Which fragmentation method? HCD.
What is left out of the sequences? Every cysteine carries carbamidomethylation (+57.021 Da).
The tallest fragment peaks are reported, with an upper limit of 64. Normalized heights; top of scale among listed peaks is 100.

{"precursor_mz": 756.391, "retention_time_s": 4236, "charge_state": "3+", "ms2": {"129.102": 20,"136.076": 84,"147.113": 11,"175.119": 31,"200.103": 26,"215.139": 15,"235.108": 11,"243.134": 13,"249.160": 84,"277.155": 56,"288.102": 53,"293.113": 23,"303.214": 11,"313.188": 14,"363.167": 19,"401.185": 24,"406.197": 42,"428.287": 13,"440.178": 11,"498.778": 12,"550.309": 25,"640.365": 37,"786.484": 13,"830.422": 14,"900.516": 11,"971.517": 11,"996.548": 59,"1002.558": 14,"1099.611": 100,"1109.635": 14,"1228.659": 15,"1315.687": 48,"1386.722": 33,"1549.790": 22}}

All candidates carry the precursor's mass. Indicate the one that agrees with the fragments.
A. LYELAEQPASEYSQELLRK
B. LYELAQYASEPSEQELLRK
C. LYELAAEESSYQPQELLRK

Best fit: B

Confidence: 0.99
Fragment annotation: y1+ at 147.113 | y2+ at 303.214 | y6+ at 786.484 | y8+ at 1002.558 | y9+ at 1099.611 | y9++ at 550.309 | y10+ at 1228.659 | y11+ at 1315.687 | y12+ at 1386.722 | y13+ at 1549.790 | b2+ at 277.155 | b3+ at 406.197 | y1-H2O+ at 129.102 | y14-H2O++ at 830.422 | a2+ at 249.160 | AQ internal at 200.103 | EL-CO internal at 215.139 | YA internal at 235.108 | EL internal at 243.134 | YE internal at 293.113 | LAQ internal at 313.188 | AQY internal at 363.167 | imm Y at 136.076